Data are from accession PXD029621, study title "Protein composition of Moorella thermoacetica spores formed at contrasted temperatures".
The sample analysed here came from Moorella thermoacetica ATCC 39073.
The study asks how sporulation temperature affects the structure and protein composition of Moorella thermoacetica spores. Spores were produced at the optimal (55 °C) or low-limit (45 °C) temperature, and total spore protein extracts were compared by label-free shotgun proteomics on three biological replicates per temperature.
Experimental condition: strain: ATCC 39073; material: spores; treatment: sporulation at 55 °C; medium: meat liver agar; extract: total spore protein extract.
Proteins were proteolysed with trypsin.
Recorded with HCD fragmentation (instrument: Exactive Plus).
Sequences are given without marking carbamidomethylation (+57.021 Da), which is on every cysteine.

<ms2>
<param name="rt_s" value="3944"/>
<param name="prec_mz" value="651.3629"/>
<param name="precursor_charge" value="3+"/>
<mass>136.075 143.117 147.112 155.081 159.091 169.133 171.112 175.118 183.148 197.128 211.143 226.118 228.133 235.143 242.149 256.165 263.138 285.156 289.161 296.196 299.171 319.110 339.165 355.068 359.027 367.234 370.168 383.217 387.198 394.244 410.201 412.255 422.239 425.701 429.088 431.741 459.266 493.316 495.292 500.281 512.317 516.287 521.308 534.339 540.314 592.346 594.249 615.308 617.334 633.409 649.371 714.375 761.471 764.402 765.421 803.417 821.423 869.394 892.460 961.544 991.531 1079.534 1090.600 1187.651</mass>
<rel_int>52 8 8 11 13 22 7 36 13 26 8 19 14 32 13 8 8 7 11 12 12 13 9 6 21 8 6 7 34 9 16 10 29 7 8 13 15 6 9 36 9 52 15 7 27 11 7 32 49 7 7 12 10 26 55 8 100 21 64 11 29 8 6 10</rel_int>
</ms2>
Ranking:
- AALQGVPGAPVVAGFTGGLGGR (confidence 0.99)
PTMs: none
Elemental formula: C87H142N26O25
Monoisotopic mass: 1951.0639 Da
Precursor mass error: +1.5 ppm
Share of listed intensity explained: 61%
Cleavages seen: 13 of 21
Neutral mass: 1951.067 Da
Fragment matches:
  143.117 VA-CO internal
  155.081 PG internal
  169.133 VP-CO internal
  171.112 VA internal
  175.118 y1
  197.128 VP internal
  226.118 PGA internal
  228.133 VAG internal
  242.149 LQ internal
  256.165 b3
  285.156 QGV internal
  289.161 y3
  296.196 PVV internal
  299.171 LQG internal
  367.234 APVV internal
  422.239 PGAPV internal
  459.266 y5
  512.317 a6
  516.287 y6
  521.308 PGAPVV internal
  540.314 b6
  617.334 y7
  764.402 y8
  765.421 b9
  803.417 y9-H2O
  821.423 y9
  892.460 y10
  961.544 b11
  991.531 y11
  1090.600 y12
  1187.651 y13